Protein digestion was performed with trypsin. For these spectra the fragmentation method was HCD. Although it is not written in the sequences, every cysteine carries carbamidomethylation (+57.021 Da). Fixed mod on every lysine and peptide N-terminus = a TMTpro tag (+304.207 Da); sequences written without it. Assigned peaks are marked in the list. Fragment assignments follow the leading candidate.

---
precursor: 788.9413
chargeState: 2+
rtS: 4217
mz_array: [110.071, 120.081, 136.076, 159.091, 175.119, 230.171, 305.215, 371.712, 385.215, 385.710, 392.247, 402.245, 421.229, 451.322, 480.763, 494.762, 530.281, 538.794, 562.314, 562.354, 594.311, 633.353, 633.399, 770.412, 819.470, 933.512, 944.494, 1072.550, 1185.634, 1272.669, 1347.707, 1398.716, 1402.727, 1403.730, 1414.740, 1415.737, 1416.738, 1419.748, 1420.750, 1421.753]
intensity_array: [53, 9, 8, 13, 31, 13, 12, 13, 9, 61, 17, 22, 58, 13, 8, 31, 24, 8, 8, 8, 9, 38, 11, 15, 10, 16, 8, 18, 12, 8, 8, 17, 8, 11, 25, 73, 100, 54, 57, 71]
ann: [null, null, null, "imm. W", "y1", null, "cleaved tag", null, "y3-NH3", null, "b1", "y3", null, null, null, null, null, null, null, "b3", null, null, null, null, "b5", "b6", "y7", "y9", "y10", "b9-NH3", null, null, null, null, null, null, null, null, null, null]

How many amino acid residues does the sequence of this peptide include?
Residues: 11.

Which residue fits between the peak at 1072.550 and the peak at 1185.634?
The residue mass of leucine or isoleucine (L/I) is 113.084, which matches the gap of 113.084.

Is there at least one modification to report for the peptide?
No, none.

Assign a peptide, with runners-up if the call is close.
SLGAWNLENLR - very strong

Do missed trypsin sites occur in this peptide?
No, none.

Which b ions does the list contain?
b1, b3, b5 and b6.